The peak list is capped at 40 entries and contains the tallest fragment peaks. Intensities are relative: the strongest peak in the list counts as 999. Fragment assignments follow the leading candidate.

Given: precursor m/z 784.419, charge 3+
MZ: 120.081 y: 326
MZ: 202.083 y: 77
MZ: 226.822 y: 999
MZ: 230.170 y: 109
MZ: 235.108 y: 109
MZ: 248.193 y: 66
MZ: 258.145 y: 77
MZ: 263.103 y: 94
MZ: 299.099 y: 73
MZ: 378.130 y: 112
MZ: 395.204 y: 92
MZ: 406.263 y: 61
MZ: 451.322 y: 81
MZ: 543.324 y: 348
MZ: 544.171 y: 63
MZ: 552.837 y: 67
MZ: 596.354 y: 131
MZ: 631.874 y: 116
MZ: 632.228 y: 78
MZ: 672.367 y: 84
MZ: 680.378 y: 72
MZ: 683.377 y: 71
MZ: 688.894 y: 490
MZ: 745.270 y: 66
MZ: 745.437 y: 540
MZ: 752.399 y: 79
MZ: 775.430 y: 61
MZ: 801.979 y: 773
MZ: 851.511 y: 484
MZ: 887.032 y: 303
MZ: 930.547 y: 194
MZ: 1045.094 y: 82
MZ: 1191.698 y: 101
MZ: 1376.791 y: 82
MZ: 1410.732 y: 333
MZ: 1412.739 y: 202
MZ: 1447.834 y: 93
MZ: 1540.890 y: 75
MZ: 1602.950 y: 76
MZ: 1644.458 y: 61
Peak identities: 543.324: y5, 672.367: y6, 552.837: y7 2+, 1191.698: y8, 596.354: y8 2+, 631.874: y9 2+, 1376.791: y10, 688.894: y10 2+, 745.437: y11 2+, 1602.950: y12, 801.979: y12 2+, 851.511: y13 2+, 887.032: y14 2+, 930.547: y15 2+, 263.103: b2, 378.130: b3, 680.378: y10-NH3 2+, 632.228: b6-H2O, 235.108: a2, 202.083: int. NS, 258.145: int. SAV, 120.081: imm F
Proposed peptide: FDDNSAVLINASK(tmtpro)EPIGTR (0.99)
Modified residues: a TMTpro tag on K13 | Chemical formula: C96[13C]7H168N26[15N]2O34 | Monoisotopic mass: 2350.2453 Da | Explained intensity: 64% | From protein: Large ribosomal subunit protein uL14 (rplN, Q6MJ24) | Protein positions: 79-97 | Taxon: Bdellovibrio bacteriovorus | Order not shown by the fragments: F1-D2, P15-R19

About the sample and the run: Proteolytic enzyme: trypsin. What were the spectra measured on? Orbitrap Fusion Lumos.